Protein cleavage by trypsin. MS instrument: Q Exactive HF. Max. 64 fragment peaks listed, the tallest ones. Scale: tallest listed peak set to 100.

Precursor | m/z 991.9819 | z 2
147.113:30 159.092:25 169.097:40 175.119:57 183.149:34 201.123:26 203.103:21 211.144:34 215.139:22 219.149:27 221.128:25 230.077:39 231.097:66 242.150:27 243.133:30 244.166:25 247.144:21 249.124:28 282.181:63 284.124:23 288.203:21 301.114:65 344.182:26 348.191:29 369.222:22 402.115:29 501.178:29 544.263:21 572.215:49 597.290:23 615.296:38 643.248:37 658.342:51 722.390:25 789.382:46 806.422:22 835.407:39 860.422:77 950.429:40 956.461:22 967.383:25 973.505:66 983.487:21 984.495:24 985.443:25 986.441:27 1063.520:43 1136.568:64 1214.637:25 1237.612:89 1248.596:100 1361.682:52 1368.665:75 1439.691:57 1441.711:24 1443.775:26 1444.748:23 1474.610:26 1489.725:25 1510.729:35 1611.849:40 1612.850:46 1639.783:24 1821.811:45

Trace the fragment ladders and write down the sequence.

With m/z 991.9819 and charge 2+, the precursor has a neutral mass of 1981.949 Da.

Take water plus a proton (19.018) as the start and read the y series from the C-terminus:
y1 175.119: +156.101 = R
y? 658.342: +483.223 = unidentified residues
y? 789.382: +131.040 = M
y? 860.422: +71.040 = A
y? 973.505: +113.083 = L/I
y? 1136.568: +163.063 = Y
y? 1237.612: +101.044 = T
y? 1368.665: +131.053 = M
y? 1439.691: +71.026 = A
y? 1510.729: +71.038 = A
y? 1639.783: +129.054 = E
The last y ion falls 343.17 short of MH+, which corresponds to unidentified residues

b series, N-terminal residue first, counted from a proton (1.007):
b2 231.097: +230.090 = tentatively E + T, or M + V, order unknown
b3 344.182: +113.085 = L/I
b5 544.263: +200.081 = tentatively A + E, order unknown
b6 615.296: +71.033 = A

Together the steps give [230.090]LEAAMTYLAM[483.223]R, with each open stretch written as its mass. Any L could be I.

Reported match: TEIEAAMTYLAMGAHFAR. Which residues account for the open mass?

TE accounts for the 230.090 gap (calc. 230.090).
GAHFA accounts for the 483.223 gap (calc. 483.223).
Calculated mass 1981.939 Da; observed 1981.949 Da.

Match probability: 0.99
Peak assignments:
y1	175.119
a2	203.103
b2	231.097
b3	344.182
internal-YLA	348.191
b5	544.263
b6-H2O	597.290
b6	615.296
y6	658.342
y7	789.382
y8	860.422
y9	973.505
y10	1136.568
y11	1237.612
y12	1368.665
y13	1439.691
y14	1510.729
y15	1639.783